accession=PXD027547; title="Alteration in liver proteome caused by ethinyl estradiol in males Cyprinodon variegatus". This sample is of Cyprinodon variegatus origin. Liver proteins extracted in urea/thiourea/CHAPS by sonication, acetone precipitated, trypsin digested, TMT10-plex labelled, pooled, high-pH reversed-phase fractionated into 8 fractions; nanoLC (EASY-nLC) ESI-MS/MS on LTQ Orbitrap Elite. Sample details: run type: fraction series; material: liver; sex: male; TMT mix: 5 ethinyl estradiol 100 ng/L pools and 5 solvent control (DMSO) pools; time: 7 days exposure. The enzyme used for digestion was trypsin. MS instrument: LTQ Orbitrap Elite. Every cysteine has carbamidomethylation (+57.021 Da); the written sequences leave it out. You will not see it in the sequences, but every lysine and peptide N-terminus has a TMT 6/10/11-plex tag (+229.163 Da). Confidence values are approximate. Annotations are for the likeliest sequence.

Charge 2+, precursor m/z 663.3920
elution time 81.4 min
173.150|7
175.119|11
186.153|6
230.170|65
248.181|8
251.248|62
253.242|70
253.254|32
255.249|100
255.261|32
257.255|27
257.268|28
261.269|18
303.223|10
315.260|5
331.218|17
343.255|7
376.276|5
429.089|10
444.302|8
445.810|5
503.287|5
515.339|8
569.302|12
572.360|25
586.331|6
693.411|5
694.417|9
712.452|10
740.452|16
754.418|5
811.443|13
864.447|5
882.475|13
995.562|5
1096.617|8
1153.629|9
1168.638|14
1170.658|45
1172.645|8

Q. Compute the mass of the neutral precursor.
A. In daltons, 1324.769, from (m/z − 1.00728) × 2.

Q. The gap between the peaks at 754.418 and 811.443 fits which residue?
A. gap=57.025; residue=glycine (G); residue mass=57.021

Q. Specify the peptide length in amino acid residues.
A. Peptide length = 11 residues.

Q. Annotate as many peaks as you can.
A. {"y1": 175.12, "intact tag": 230.17, "a1": 303.22, "b1": 331.22, "b2": 444.30, "b3": 515.34, "y5-NH3": 569.30, "b4": 572.36, "y5": 586.33, "a6": 712.45, "b6": 740.45, "y7": 754.42, "y8": 811.44, "y9": 882.48, "y10": 995.56}

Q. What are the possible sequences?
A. TIAGPAPSLNR
Probability correct: 99%
Other candidates: none found